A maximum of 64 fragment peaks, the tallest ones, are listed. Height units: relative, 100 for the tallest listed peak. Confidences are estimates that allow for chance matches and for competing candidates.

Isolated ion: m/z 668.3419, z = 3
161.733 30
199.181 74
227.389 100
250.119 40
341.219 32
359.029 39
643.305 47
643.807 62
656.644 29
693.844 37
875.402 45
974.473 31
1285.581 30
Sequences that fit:
1. LLNYITPDVVHVM(ox)MEGR - possible
2. LLNYITPDVVHVMM(ox)EGR - possible
Positional isomers that this scan does not fully resolve.
From protein: FeS assembly ATPase SufC (sufC, A0A0H2ZRV3)
Organism: Streptococcus pneumoniae
Peak annotations for the first candidate:
  199.18 a_2
  341.22 b_3
  643.31 y_11(2+)
  643.81 y_11(2+) M+1
  875.40 y_7
  974.47 y_8
  1285.58 y_11

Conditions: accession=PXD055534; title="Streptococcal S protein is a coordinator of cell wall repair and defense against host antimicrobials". The sample was obtained from Streptococcus pneumoniae D39. Sample conditions: strain: D39; material: cell lysate; medium: C+Y medium; time: exponential phase (OD600 0.2); extract: GFP-Trap pull-down. Proteolytic enzyme: trypsin. MS/MS acquired on Orbitrap Exploris 480.